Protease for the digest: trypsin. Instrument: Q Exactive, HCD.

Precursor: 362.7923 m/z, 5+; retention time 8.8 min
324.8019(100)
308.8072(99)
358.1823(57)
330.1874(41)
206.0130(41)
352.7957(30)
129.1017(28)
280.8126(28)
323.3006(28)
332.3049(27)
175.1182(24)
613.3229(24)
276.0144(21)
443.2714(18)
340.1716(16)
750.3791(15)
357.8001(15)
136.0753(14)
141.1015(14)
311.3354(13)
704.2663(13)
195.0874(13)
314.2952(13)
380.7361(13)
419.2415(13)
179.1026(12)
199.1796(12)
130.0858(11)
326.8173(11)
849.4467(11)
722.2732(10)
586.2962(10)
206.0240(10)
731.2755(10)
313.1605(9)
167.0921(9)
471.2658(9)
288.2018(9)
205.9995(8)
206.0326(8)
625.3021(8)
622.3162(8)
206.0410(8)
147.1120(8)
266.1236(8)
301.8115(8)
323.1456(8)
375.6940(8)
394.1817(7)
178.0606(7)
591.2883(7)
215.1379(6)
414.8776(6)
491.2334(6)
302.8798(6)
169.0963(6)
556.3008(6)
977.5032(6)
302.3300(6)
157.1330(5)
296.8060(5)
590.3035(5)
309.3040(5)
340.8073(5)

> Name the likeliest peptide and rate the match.
RGGSLPAGHQVHGHMLR, very high

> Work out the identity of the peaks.
175.12 (y1); 266.12 (AGH internal); 288.20 (y2); 323.15 (GHQ internal); 330.19 (a4); 340.17 (b4-H2O); 358.18 (b4); 375.69 (y6 2+); 394.18 (AGHQ internal); 414.88 (y11 3+); 419.24 (y3); 443.27 (a5); 471.27 (b5); 491.23 (PAGHQ internal); 556.30 (y4); 586.30 (y10 2+); 590.30 (b12-H2O 2+); 613.32 (y5); 750.38 (y6); 849.45 (y7); 977.50 (y8)